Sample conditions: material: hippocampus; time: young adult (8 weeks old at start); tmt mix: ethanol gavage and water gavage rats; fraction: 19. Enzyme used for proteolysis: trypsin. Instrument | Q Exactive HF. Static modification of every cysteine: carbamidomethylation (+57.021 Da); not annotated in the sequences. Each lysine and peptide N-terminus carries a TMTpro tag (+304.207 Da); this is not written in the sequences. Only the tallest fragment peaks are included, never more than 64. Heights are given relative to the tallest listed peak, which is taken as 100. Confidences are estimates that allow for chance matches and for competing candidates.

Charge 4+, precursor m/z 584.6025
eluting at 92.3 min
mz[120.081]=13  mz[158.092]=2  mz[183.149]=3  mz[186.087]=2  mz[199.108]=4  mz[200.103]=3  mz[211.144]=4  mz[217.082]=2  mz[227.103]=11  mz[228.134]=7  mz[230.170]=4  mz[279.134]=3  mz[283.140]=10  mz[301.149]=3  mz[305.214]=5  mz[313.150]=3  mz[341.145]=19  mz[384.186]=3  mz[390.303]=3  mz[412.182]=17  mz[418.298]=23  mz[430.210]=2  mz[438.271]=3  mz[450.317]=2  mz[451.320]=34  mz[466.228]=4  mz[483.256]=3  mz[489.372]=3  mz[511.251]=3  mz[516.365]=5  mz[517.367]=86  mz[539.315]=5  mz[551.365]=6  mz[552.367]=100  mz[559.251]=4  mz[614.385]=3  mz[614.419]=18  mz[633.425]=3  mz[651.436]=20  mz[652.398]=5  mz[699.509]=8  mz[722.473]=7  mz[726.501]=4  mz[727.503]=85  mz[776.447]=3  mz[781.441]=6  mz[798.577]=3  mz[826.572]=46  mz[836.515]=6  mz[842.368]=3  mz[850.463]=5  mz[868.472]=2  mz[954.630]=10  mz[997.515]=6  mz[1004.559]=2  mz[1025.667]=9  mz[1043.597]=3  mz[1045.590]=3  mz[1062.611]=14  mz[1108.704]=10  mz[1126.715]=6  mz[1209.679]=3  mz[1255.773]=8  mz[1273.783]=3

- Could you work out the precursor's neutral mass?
  2334.381 Da, from (m/z − 1.00728) × 4.

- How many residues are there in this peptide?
  Peptide length = 16 residues.

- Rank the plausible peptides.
  LVPLVQATFPENAVTK (confident, 99%)

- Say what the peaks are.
  - imm(F), 120.081
- internal NA-CO, 158.092
- internal PL-CO, 183.149
- internal NA, 186.087
- internal PE-CO, 199.108
- internal QA, 200.103
- internal PL, 211.144
- internal PE, 227.103
- internal VQ, 228.134
- internal QAT-H2O, 283.140
- internal QAT, 301.149
- whole tag, 305.214
- internal PEN, 341.145
- a1, 390.303
- internal PENA, 412.182
- b1, 418.298
- internal PLVQ, 438.271
- y1, 451.320
- a2, 489.372
- internal PENAV, 511.251
- b2, 517.367
- y2, 552.367
- b3, 614.419
- y3-H2O, 633.425
- y3, 651.436
- a4, 699.509
- y4, 722.473
- b4, 727.503
- a5, 798.577
- b5, 826.572
- y5, 836.515
- b6, 954.630
- b7, 1025.667
- y7-NH3, 1045.590
- y7, 1062.611
- b8-H2O, 1108.704
- b8, 1126.715
- y8, 1209.679
- b9-H2O, 1255.773
- b9, 1273.783

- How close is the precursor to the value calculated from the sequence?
  Compared with the calculated m/z (584.6025), the error amounts to 0.0 ppm.

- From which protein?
  Ankyrin 1 (Ank1, A0A8I5ZJ94), residues 1128 to 1143.

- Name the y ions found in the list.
  y1, y2, y3, y4, y5, y7 and y8.